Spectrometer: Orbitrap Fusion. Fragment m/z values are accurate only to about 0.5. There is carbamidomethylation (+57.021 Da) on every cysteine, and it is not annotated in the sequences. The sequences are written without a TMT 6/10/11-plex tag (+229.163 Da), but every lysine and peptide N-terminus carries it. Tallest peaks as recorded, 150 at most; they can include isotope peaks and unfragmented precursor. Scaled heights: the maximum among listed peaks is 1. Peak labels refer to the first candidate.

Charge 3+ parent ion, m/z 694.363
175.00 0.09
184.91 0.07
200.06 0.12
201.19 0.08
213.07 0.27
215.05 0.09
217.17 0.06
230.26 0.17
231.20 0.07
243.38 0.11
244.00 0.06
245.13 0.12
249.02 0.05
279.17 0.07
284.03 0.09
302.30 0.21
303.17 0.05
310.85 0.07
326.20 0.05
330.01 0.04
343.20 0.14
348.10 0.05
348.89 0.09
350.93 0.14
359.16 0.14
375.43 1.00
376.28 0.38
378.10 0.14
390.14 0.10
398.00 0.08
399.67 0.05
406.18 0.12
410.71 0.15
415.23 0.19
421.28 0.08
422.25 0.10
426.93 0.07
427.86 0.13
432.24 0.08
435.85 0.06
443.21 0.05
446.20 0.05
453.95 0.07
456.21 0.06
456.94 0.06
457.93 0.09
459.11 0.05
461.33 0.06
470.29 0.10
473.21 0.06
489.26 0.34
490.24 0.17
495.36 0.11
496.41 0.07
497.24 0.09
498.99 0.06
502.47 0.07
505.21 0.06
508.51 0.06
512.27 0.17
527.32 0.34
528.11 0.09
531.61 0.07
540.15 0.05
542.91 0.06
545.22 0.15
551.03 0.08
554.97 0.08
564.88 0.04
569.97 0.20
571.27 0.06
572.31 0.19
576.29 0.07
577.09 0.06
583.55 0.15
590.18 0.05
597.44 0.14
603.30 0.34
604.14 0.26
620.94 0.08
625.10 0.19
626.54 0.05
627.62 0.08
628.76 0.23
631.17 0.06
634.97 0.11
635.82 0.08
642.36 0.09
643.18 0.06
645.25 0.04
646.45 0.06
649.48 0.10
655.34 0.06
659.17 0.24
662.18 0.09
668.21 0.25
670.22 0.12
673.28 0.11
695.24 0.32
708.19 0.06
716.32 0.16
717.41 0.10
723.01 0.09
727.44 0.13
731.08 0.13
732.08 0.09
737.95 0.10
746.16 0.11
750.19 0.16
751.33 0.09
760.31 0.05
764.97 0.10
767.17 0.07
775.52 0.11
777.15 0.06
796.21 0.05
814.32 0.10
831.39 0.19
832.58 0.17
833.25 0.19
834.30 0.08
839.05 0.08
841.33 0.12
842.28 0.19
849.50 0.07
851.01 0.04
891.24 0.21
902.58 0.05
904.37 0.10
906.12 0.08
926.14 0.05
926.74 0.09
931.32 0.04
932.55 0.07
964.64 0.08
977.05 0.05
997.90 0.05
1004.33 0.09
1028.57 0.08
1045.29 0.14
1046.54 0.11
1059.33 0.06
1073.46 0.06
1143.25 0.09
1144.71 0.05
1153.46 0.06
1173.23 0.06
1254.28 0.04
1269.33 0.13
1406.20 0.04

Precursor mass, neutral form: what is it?
Neutral mass = 3 × (m/z − 1.00728) = 2080.067 Da.

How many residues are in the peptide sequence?
Number of residues: 14.

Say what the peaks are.
489.26 y2, 245.13 y2++, 603.30 y3, 302.30 y3++, 716.32 y4, 831.39 y5, 645.25 y9++, 842.28 y12++, 891.24 y13++, 512.27 b3, 841.33 b6-H3PO4, 527.32 b8-H3PO4++, 359.16 y1-NH3 or y4++, 717.41 y4 isotope

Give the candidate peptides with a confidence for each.
APNIS(ph)M(ox)PDVDLNLK
Estimated confidence: secure, 99%
Not ruled out: n/a

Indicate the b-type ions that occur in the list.
b3.

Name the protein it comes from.
Neuroblast differentiation-associated protein AHNAK (AHNAK, Q09666), residues 2450 to 2463.

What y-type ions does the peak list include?
y2, y3, y4, y5, y9, y12 and y13.